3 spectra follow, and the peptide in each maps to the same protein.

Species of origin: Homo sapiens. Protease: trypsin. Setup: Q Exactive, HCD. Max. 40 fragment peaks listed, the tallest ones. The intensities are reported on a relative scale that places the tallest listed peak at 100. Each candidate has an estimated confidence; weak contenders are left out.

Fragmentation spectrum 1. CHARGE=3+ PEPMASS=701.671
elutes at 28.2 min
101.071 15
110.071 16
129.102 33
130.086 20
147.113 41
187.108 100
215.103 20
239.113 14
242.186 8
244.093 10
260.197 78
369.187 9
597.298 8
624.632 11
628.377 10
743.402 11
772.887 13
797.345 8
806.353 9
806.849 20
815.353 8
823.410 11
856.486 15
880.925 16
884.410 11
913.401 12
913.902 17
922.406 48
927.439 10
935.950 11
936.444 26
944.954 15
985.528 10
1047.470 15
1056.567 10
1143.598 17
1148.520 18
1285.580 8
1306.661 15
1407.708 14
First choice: DVQDTHTYSAELDRPDIK
Match confidence: 0.99
Peak assignments: immonium Q = 101.071, immonium H = 110.071, y1-H2O = 129.102, y1-NH3 = 130.086, y1 = 147.113, a2 = 187.108, b2 = 215.103, int. TH = 239.113, y2-H2O = 242.186, int. QD = 244.093, y2 = 260.197, int. DRP = 369.187, y5 = 628.377, y6 = 743.402, y13++ = 772.887, b7 = 797.345, y14++ = 823.410, y7 = 856.486, y15++ = 880.925, b16-H2O++ = 913.401, b16-NH3++ = 913.902, b16++ = 922.406, y16-H2O++ = 935.950, y16-NH3++ = 936.444, y16++ = 944.954, y8 = 985.528, y9 = 1056.567, y10 = 1143.598, y11 = 1306.661, y12 = 1407.708

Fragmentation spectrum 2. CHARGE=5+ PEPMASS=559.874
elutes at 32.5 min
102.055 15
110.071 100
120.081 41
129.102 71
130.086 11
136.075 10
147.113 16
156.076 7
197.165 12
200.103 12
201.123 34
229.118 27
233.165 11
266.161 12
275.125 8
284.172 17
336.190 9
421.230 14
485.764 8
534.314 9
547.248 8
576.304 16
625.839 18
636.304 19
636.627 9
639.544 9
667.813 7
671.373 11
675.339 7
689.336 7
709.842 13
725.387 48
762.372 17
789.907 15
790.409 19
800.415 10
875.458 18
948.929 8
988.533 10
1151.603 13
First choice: KLFEENKGMYHFDADAVEHLHHK
Match confidence: 0.99
Peak assignments: immonium E = 102.055, immonium H = 110.071, immonium F = 120.081, y1-H2O = 129.102, y1-NH3 = 130.086, immonium Y = 136.075, y1 = 147.113, y2-H2O = 266.161, int. HH = 275.125, y2 = 284.172, y5++ = 336.190, y3 = 421.230, y8++ = 485.764, y4 = 534.314, y11++ = 636.304, y5 = 671.373, b11++ = 689.336, y12++ = 709.842, y6 = 800.415, b16++ = 948.929
Probable co-eluting peptide: VEAQVYILSKEEGGR [z=3] - b2 = 229.118, y5 = 547.248, y6 = 675.339, y7 = 762.372, y8 = 875.458, y10 = 1151.603

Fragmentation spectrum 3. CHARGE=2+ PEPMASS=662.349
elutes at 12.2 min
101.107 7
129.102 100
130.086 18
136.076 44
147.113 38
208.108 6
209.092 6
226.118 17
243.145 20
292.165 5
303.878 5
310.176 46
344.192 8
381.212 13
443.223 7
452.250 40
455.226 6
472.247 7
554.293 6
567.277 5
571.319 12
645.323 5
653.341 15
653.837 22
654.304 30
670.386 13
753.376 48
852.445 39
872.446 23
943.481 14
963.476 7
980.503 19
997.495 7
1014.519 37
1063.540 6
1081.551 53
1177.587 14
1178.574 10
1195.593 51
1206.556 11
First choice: KNTQVVSDAAYK
Match confidence: 0.99
Peak assignments: a1 = 101.107, y1-H2O = 129.102, y1-NH3 = 130.086, immonium Y = 136.076, y1 = 147.113, b2-NH3 = 226.118, b2 = 243.145, y2-H2O = 292.165, y2 = 310.176, b3 = 344.192, y3 = 381.212, int. NTQV = 443.223, y4 = 452.250, b4-NH3 = 455.226, b4 = 472.247, b5-NH3 = 554.293, y5 = 567.277, b5 = 571.319, precursor-H2O++ = 653.341, precursor-NH3++ = 653.837, y6 = 654.304, b6 = 670.386, y7 = 753.376, y8 = 852.445, b8 = 872.446, b9 = 943.481, y9-NH3 = 963.476, y9 = 980.503, b10-NH3 = 997.495, b10 = 1014.519, y10-H2O = 1063.540, y10 = 1081.551, b11 = 1177.587, y11-NH3 = 1178.574, y11 = 1195.593

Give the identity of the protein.
Nebulette (NEBL, O76041).

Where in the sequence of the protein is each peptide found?
DVQDTHTYSAELDRPDIK (166-183), KLFEENKGMYHFDADAVEHLHHK (306-328), KNTQVVSDAAYK (811-822).

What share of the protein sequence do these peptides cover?
53/1014 residues (5%).